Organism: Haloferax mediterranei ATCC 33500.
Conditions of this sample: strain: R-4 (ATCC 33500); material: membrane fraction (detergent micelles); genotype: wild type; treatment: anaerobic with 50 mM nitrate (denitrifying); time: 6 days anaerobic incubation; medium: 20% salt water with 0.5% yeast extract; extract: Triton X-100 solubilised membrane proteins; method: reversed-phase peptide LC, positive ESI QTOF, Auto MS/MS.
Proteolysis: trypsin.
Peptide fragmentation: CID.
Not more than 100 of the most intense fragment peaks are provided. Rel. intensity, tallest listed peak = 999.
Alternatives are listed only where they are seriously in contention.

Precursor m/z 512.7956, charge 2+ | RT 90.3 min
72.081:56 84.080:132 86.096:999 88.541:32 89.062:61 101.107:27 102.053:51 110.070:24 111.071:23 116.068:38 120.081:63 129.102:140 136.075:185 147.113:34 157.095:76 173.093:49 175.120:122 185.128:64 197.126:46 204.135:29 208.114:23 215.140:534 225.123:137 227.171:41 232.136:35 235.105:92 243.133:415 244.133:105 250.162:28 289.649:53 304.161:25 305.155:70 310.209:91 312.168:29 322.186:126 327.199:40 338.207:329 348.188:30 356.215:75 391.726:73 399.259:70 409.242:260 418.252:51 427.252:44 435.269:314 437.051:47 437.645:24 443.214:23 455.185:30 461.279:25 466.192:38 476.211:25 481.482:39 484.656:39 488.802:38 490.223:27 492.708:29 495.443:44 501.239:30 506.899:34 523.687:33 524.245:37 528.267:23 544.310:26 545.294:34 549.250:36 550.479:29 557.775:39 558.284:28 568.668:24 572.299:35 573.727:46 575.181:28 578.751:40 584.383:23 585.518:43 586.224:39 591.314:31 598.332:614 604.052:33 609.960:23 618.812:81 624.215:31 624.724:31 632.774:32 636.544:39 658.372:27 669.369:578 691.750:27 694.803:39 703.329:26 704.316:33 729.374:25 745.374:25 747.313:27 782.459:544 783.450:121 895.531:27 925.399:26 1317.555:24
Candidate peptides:
  ELLAYLFR (0.99)
Modified residues: none; Calculated monoisotopic mass: 1023.5753 Da; Error: +1.3 ppm; Intensity explained: 66%; Bond coverage: 7 of 7; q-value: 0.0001; Source protein: proline dehydrogenase (yusM, I3R1E5); Location: 184-191; Stretches of unproven order: none
Peak annotations: imm. L/I at 86.096, y4 at 598.332, y5 at 669.369, y6 at 782.459, a2 at 215.140, b2 at 243.133, b3-18 at 338.207, y3 at 435.269, b4-18 at 409.242, imm. Y at 136.075, b2-18 at 225.123, y2 at 322.186, y1 at 175.120, int. AY at 235.105, b3 at 356.215, y6(2+) at 391.726, a4 at 399.259, int. LA at 185.128, imm. F at 120.081, y3-17 at 418.252, a1 at 102.053, b4 at 427.252, b5-18 at 572.299, int. LAY at 348.188, y7 at 895.531